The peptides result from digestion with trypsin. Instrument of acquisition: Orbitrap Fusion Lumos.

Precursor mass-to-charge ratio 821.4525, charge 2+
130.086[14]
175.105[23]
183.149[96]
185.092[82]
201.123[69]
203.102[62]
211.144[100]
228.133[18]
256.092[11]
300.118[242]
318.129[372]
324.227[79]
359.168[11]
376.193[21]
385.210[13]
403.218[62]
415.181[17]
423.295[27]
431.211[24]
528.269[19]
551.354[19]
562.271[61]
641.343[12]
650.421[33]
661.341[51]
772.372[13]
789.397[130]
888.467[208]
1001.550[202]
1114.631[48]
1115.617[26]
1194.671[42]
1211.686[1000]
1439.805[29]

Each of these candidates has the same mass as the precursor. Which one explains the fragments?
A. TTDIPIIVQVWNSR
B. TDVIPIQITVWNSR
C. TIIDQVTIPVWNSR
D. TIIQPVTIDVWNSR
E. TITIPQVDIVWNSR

Choice A (TTDIPIIVQVWNSR). How many b and y ions does each candidate match? 14 for A, 3 for B, 3 for C, 3 for D and 3 for E.

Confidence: 99%
Labelled peaks:
175.105: a2
183.149: IP-CO internal
185.092: b2-H2O
203.102: b2
211.144: IP internal
228.133: VQ internal
300.118: b3-H2O
318.129: b3
324.227: IPI internal
359.168: y3-NH3
376.193: y3
403.218: a4
423.295: PIIV internal
431.211: b4
528.269: b5
551.354: PIIVQ internal
562.271: y4
641.343: b6
650.421: PIIVQV internal
661.341: y5
772.372: y6-NH3
789.397: y6
888.467: y7
1001.550: y8
1114.631: y9
1194.671: y10-NH3
1211.686: y10
1439.805: y12